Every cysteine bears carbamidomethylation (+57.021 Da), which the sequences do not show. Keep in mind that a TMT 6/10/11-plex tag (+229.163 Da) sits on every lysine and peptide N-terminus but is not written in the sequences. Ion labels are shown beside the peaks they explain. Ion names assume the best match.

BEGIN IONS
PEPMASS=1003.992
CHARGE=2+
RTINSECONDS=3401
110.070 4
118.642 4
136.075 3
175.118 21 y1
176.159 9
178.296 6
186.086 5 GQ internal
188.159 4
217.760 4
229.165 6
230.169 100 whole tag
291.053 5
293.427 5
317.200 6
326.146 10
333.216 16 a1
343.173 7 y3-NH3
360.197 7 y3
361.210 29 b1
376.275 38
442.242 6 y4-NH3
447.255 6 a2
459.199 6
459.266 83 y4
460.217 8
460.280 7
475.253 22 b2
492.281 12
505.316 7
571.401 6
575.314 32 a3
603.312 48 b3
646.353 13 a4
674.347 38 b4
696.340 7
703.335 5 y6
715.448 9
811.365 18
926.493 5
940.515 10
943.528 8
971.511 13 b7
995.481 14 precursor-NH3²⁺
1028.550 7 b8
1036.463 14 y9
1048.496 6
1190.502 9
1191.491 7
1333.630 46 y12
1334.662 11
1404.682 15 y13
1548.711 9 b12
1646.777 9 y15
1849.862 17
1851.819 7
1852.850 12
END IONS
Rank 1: MNQAPTVGFEEDVGQR
Estimated confidence: very strong, 99%
Alternatives: n/a
Calculated monoisotopic mass: 2005.9730 Da
Observed mass: 2005.969 Da
Order not shown by the fragments: P5-V7, F9-E10, E11-D12, G14-Q15

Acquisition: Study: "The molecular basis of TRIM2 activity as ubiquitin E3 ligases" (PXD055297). The study covers Homo sapiens and Mus musculus. Recorded for this sample: method: TMT isobaric labelling, high pH reversed-phase fractionation, nanoLC-MS/MS DDA; fraction: fraction 7. Proteolysis was carried out with trypsin. Fragmentation = HCD.